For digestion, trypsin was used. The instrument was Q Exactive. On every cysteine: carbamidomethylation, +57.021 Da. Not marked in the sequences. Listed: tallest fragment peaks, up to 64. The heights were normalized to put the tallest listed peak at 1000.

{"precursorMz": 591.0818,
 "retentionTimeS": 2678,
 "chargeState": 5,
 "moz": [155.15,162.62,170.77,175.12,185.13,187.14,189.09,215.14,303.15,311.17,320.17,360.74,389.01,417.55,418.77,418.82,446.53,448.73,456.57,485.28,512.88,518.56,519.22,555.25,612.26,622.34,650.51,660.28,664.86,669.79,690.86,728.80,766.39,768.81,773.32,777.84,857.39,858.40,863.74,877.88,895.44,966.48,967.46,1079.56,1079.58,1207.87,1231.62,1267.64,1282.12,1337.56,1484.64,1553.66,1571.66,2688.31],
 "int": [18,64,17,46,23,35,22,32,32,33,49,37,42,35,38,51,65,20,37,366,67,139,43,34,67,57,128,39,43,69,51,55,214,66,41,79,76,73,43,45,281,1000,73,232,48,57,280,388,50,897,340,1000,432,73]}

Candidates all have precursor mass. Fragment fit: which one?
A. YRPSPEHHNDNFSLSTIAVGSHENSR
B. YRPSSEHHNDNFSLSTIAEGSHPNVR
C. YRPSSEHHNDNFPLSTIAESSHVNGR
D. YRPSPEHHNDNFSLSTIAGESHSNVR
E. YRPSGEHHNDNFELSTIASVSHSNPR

B
Per candidate, the matched b and y ions number 2 for A, 16 for B, 7 for C, 2 for D and 2 for E.

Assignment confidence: high, 99%
Fragment matches: 966.48: y9 | 1553.66: b13-H2O | 1337.56: b11 | 1571.66: b13 | 1267.64: y12 | 485.28: y4 | 1484.64: b12 | 895.44: y8 | 1079.56: y10 | 766.39: y7 | 857.39: b7 | 612.26: b10++ | 446.53: b11+++ | 622.34: y5 | 690.86: y13++ | 320.17: b2 | 175.12: y1 | 877.88: b15-NH3++ | 660.28: b11-H2O++ | 187.14: TI-CO internal | 311.17: PNV internal | 303.15: b2-NH3 | 215.14: TI internal | 185.13: IA internal | 189.09: ST internal